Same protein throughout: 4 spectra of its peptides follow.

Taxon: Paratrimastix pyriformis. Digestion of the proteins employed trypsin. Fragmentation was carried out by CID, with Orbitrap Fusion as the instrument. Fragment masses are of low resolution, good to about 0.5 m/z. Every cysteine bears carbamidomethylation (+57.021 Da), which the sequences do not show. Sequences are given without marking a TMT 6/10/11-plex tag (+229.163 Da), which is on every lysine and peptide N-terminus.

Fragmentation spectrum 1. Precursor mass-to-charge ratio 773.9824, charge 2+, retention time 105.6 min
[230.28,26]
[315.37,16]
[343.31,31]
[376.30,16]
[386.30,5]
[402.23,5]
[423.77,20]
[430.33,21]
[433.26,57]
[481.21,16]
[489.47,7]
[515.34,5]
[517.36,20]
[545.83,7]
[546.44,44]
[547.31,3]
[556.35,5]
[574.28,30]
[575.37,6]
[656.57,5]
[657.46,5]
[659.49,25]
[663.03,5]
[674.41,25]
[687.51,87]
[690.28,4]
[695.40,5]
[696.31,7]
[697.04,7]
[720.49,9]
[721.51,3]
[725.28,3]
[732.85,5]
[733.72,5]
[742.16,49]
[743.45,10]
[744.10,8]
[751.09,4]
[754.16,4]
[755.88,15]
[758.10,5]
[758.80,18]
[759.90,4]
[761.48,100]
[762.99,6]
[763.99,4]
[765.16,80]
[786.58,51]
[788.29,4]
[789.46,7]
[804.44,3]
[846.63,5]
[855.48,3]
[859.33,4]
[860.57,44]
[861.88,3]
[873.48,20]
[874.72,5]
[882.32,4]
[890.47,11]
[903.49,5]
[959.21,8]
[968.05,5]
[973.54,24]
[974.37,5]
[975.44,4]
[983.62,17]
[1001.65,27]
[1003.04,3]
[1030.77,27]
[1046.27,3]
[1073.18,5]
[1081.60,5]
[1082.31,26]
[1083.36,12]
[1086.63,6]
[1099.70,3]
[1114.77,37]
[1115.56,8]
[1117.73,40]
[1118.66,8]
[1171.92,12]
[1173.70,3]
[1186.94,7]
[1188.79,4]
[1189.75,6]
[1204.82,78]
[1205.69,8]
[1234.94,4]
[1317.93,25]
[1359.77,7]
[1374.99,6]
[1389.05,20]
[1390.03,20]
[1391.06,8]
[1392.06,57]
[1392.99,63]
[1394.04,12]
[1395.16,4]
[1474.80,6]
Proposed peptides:
1) LSSGLVSQLGK [0.99]
Assignments: 315.37 = a1, 343.31 = b1, 376.30 = y1, 430.33 = b2, 433.26 = y2, 489.47 = a3, 517.36 = b3, 546.44 = y3, 547.31 = y3 isotope, 556.35 = b4-H2O, 574.28 = b4, 575.37 = b4 isotope, 656.57 = y4-H2O, 657.46 = y4-NH3, 659.49 = a5, 674.41 = y4, 687.51 = b5, 743.45 = y5-H2O, 761.48 = y5, 765.16 = precursor-H2O++, 786.58 = b6, 855.48 = b7-H2O, 860.57 = y6, 873.48 = b7, 973.54 = y7 or a8, 983.62 = b8-H2O, 1001.65 = b8, 1030.77 = y8, 1099.70 = y9-H2O, 1114.77 = b9, 1117.73 = y9, 1118.66 = y9 isotope, 1204.82 = y10, 1205.69 = y10 isotope

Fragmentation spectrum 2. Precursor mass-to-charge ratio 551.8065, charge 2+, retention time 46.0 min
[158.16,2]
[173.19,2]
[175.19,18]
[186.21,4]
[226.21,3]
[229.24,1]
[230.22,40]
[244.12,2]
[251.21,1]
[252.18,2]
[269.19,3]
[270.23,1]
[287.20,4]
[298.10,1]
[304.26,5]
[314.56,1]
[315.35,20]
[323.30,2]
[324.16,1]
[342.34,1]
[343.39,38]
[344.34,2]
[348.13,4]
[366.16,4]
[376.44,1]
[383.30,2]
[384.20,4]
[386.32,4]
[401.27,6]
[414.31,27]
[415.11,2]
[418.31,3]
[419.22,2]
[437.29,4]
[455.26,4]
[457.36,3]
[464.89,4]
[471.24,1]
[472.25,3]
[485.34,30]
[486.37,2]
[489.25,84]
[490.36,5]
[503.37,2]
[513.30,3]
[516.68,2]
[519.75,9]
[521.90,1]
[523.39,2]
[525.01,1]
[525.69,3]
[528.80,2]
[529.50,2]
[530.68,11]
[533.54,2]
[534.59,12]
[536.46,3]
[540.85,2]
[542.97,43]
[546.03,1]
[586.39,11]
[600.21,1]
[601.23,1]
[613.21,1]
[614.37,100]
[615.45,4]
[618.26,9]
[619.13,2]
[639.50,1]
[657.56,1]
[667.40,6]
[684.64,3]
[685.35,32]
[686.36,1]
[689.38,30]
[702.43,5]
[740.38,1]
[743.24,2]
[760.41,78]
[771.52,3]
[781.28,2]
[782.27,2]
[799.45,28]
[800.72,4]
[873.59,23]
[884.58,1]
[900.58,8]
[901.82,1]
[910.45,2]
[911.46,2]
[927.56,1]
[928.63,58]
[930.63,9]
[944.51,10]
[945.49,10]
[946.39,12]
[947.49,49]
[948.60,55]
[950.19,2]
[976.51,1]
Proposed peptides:
1) LAAEANER [0.99]
Assignments: 158.16 = y1-NH3, 175.19 = y1, 287.20 = y2-NH3, 304.26 = y2, 315.35 = a1, 343.39 = b1, 386.32 = a2, 401.27 = y3-NH3, 414.31 = b2, 418.31 = y3, 457.36 = a3, 472.25 = y4-NH3, 485.34 = b3, 486.37 = b3 isotope, 489.25 = y4, 490.36 = y4 isotope, 542.97 = precursor-H2O++, 586.39 = a4, 614.37 = b4, 615.45 = b4 isotope, 618.26 = y5, 619.13 = y5 isotope, 667.40 = b5-H2O, 685.35 = b5, 686.36 = b5 isotope, 689.38 = y6, 760.41 = y7, 771.52 = a6, 799.45 = b6, 910.45 = b7-H2O, 928.63 = b7

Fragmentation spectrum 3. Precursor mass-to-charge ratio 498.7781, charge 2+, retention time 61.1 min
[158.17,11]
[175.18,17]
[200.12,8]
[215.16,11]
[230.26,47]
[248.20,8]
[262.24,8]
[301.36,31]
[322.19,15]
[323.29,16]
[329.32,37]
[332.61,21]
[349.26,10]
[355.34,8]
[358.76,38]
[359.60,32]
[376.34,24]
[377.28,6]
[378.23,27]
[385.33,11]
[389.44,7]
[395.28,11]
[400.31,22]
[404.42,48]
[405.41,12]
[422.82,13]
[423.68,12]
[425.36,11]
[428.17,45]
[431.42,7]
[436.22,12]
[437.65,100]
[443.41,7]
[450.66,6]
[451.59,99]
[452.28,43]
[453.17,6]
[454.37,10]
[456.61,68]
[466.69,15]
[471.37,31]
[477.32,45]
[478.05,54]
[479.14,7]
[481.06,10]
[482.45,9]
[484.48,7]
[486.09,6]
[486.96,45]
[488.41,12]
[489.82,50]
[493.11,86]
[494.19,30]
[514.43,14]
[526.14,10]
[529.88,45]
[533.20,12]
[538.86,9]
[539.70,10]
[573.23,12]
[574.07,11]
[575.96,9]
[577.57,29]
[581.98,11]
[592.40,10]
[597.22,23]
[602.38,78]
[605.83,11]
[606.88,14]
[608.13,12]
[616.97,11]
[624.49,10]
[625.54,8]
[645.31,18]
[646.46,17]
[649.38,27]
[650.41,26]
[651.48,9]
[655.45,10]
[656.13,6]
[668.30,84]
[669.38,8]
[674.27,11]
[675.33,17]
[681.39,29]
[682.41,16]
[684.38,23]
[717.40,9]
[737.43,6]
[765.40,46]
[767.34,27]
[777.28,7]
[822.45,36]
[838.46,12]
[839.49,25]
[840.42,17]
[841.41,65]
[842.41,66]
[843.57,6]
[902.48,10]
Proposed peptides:
1) VAAMYGR [0.98]
Assignments: 175.18 = y1, 215.16 = y2-NH3, 301.36 = a1, 329.32 = b1, 378.23 = y3-NH3, 395.28 = y3, 400.31 = b2, 443.41 = a3, 471.37 = b3, 489.82 = precursor-H2O++, 526.14 = y4, 597.22 = y5, 602.38 = b4, 668.30 = y6, 669.38 = y6 isotope, 737.43 = a5, 765.40 = b5, 822.45 = b6

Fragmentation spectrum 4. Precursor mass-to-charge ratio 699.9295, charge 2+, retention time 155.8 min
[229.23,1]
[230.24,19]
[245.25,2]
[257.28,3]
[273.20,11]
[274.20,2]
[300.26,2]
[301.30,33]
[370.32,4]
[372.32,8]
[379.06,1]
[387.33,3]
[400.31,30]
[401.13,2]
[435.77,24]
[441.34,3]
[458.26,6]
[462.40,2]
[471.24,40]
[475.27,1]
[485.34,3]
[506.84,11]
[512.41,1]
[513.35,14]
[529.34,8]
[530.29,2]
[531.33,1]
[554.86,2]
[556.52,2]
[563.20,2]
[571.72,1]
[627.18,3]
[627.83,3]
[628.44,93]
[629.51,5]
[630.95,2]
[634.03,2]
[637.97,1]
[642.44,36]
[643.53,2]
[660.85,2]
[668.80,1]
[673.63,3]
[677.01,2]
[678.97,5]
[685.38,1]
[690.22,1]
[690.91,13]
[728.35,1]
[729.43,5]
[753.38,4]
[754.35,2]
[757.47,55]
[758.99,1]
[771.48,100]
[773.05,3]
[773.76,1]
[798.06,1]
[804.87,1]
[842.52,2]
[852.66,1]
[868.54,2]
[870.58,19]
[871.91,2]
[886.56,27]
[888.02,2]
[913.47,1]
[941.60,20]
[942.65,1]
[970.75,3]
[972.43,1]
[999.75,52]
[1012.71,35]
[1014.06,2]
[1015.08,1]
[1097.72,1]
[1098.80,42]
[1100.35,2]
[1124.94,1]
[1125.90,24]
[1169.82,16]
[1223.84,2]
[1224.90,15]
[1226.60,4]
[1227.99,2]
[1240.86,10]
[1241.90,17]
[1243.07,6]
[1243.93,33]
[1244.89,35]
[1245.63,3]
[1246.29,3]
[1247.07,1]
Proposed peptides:
1) AVLDEIAALVR [0.99]
Assignments: 257.28 = y2-NH3, 273.20 = a1, 274.20 = y2, 301.30 = b1, 370.32 = y3-NH3, 372.32 = a2, 387.33 = y3, 400.31 = b2, 401.13 = b2 isotope, 441.34 = y4-NH3, 458.26 = y4, 485.34 = a3, 513.35 = b3, 529.34 = y5, 530.29 = y5 isotope, 628.44 = b4, 629.51 = b4 isotope, 642.44 = y6, 643.53 = y6 isotope, 690.91 = precursor-H2O++, 729.43 = a5, 757.47 = b5, 771.48 = y7, 868.54 = y8-H2O, 870.58 = b6, 886.56 = y8, 941.60 = b7, 942.65 = b7 isotope, 999.75 = y9, 1012.71 = b8, 1098.80 = y10, 1125.90 = b9, 1224.90 = b10

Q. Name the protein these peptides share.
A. DNA polymerase phi (PAPYR_5822, A0ABQ8UJM9).

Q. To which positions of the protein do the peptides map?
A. AVLDEIAALVR (221-231), LSSGLVSQLGK (401-411), VAAMYGR (793-799), LAAEANER (889-896).

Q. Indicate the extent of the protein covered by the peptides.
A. 3%, that is 37 of 1411 residues.